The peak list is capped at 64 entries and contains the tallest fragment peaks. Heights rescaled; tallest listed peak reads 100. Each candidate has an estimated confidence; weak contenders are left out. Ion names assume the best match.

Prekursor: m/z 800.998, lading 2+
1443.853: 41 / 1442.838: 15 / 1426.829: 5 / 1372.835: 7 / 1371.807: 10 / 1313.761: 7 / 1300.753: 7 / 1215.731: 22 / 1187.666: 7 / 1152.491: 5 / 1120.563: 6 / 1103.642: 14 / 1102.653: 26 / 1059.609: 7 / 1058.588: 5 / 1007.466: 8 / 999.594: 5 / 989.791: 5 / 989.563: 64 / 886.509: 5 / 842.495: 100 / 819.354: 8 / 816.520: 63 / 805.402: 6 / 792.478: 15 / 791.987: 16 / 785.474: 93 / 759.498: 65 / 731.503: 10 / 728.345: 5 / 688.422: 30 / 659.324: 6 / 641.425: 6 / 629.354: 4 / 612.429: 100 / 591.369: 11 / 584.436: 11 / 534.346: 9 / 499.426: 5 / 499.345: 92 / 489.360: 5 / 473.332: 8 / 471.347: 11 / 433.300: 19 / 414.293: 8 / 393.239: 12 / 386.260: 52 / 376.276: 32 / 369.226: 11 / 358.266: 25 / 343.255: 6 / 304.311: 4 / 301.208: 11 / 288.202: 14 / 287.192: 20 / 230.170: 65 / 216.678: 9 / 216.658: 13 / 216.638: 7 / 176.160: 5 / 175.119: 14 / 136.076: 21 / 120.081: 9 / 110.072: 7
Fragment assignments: y1 = 376.28, y2 = 433.30, y3 = 534.35, y4 = 591.37, y5 = 688.42, y6 = 785.47, y6 2+ = 393.24, y7 = 842.50, y8 = 989.56, y9 = 1102.65, y10 = 1215.73, b1 = 287.19, b2 = 386.26, b3 = 499.35, b4 = 612.43, b5 = 759.50, b6 = 816.52, a2 = 358.27, a3 = 471.35, a4 = 584.44, a5 = 731.50, parent-H2O 2+ = 791.99, parent-NH3 2+ = 792.48, immonium F = 120.08, whole tag = 230.17
Interpretation: [TMT6plex]-GVLLFGPPGTGK[TMT6plex] (0.99)
Chemical formula: C70[13C]8H127N15[15N]2O18; Backbone bonds with an ion: 11 of 11; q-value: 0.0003; Residues the ladder does not order: none
Probably co-isolated: [TMT6plex]-DGEGAC[Carbamidomethyl]YTSLISDIC[Carbamidomethyl]YPPR (3+), giving y1 = 175.12, y3 = 369.23, b5 = 659.32, y6 = 805.40, b6 = 819.35, y8 = 1007.47

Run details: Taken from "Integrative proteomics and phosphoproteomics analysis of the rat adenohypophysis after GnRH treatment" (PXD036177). Sample from Rattus norvegicus. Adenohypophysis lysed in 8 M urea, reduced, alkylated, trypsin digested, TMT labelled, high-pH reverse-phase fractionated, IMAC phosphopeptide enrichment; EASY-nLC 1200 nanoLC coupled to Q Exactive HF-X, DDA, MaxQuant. Experimental condition: material: adenohypophysis; multiplexed conditions: negative control and GnRH (gonadorelin) treated. Digestion was done with trypsin. The technique used to fragment the peptides was HCD.